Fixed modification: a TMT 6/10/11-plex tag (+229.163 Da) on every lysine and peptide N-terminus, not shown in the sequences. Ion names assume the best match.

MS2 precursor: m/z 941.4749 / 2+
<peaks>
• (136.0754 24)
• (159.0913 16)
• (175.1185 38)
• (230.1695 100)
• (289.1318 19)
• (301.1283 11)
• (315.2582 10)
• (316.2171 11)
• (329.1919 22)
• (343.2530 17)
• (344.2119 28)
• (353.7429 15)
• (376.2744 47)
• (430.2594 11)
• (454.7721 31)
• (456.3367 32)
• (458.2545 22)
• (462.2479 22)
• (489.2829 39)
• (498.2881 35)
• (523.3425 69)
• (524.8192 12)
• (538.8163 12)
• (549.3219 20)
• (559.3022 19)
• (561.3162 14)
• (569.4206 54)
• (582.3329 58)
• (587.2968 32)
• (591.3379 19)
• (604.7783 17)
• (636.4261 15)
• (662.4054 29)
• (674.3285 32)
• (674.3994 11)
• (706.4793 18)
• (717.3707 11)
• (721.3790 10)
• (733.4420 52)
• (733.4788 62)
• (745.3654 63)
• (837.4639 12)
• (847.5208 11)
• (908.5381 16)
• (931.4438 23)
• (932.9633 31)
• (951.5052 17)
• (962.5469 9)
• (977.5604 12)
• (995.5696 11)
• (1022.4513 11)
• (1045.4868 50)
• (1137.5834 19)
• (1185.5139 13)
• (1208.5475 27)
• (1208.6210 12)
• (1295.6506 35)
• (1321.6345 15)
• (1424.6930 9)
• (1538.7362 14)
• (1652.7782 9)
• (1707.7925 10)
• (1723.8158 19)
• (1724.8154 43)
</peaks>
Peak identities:
y1	175.1185
y4	462.2479
y5	561.3162
y6	674.3994
y7	837.4639
y8	951.5052
y9	1137.5834
y10	1208.6210
y11	1295.6506
y12	1424.6930
y13	1538.7362
b1	344.2119
b2	458.2545
b3	587.2968
b4	674.3285
b5	745.3654
b6	931.4438
b7	1045.4868
b8	1208.5475
b9	1321.6345
y2-NH3	289.1318
a1	316.2171
a2	430.2594
a3	559.3022
a5	717.3707
parent-NH3²⁺	932.9633
Y immonium	136.0754
W immonium	159.0913
tag ion	230.1695
Likeliest peptide: NNESAWNYLVGVMR - 0.99
Chemical formula: C80[13C]4H129N22[15N]O24S; Precursor mass error: -2.8 ppm; Explained intensity: 46%; Bond coverage: 11 of 13; Source protein: Protein farnesyltransferase/geranylgeranyltransferase type-1 subunit alpha (Fnta, Q9VR31); Neutral mass: 1880.935 Da

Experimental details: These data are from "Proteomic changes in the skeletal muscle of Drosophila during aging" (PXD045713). Species sampled: Drosophila melanogaster. The sample: run type: fraction series; strain: w1118; material: thorax (skeletal muscle), male; mixed conditions: age 1 week and 8 weeks; fraction: 2. Cleaved with trypsin. MS2 spectra: HCD, acquired on Orbitrap Fusion.